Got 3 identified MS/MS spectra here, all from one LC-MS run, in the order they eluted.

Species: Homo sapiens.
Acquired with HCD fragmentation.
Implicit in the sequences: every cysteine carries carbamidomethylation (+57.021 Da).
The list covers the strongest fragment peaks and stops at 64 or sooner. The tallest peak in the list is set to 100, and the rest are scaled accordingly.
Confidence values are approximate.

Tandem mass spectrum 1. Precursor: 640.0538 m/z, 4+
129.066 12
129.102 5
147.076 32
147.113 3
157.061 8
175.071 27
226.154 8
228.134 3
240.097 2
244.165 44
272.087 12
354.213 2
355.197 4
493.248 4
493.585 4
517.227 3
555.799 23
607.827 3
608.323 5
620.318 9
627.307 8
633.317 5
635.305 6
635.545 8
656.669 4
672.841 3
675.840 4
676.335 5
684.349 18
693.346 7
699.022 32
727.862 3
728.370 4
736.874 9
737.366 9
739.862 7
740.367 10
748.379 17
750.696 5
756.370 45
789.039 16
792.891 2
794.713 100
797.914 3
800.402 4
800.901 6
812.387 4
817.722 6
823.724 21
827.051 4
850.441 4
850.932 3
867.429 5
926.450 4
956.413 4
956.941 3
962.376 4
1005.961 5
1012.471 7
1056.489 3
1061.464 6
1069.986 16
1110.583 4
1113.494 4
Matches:
1) SSDGDQRESVQQEPEREQVQPK as its M+1 isotope, probability 90%
Chemical formula: C102H166N34O43 | Matched intensity: 71% | Organism: Homo sapiens | Precursor neutral mass: 2556.186 Da (M+1 peak)
Identified fragments: 147.113 (y1), 244.165 (y2), 1110.583 (y9), 555.799 (y9++), 620.318 (y10++), 684.349 (y11++), 748.379 (y12++), 797.914 (y13++), 699.022 (y17+++), 737.366 (y18+++), 756.370 (y19+++), 794.713 (y20+++), 823.724 (y21+++), 175.071 (b2), 962.376 (b9), 129.102 (y1-H2O), 226.154 (y2-H2O), 354.213 (y3-H2O), 355.197 (y3-NH3), 675.840 (y11-NH3++), 739.862 (y12-NH3++), 157.061 (b2-H2O), 272.087 (b3-H2O), 147.076 (a2), 635.305 (precursor-H2O++++), 635.545 (precursor-NH3++++), 228.134 (internal-VQ), 740.367 (y12-NH3++ iso1)

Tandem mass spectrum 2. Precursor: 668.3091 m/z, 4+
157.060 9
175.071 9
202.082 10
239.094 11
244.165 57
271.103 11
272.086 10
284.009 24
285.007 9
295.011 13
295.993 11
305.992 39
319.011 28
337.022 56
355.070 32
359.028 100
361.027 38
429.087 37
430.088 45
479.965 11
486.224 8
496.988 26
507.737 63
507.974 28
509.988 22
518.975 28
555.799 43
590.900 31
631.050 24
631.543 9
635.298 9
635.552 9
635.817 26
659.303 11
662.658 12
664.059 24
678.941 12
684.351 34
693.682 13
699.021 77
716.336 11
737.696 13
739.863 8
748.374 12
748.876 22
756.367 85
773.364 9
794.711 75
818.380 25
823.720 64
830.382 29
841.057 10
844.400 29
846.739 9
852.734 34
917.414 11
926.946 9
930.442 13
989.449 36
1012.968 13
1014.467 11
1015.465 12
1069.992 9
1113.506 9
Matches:
1) GGSSDGDQRESVQQEPEREQVQPK, probability 90%
Chemical formula: C106H172N36O45 | Matched intensity: 34% | Organism: Homo sapiens | Precursor neutral mass: 2669.207 Da
Identified fragments: 244.165 (y2), 555.799 (y9++), 684.351 (y11++), 748.374 (y12++), 699.021 (y17+++), 756.367 (y19+++), 794.711 (y20+++), 823.720 (y21+++), 852.734 (y22+++), 202.082 (b3), 739.863 (y12-NH3++), 271.103 (b4-H2O), 664.059 (precursor-NH3++++), 748.876 (y12++ iso1)

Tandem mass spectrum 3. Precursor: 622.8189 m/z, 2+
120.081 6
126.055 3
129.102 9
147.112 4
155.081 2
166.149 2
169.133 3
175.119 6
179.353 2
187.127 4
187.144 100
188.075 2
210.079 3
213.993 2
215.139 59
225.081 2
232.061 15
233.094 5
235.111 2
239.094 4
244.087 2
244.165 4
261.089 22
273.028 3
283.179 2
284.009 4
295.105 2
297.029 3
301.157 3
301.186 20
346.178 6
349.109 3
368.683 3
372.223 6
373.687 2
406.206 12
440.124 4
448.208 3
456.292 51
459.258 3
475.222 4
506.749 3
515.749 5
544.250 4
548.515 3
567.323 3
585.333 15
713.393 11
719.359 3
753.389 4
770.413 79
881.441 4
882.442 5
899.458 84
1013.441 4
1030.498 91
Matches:
1) TLMEGQEPIAR, probability 99%
Chemical formula: C52H89N15O18S | Matched intensity: 77% | Organism: Homo sapiens | Precursor neutral mass: 1243.623 Da
Identified fragments: 175.119 (y1), 456.292 (y4), 585.333 (y5), 713.393 (y6), 770.413 (y7), 899.458 (y8), 1030.498 (y9), 515.749 (y9++), 215.139 (b2), 346.178 (b3), 475.222 (b4), 567.323 (y5-H2O), 753.389 (y7-NH3), 881.441 (y8-H2O), 506.749 (y9-H2O++), 187.144 (a2), 233.094 (internal-ME-CO), 261.089 (internal-ME)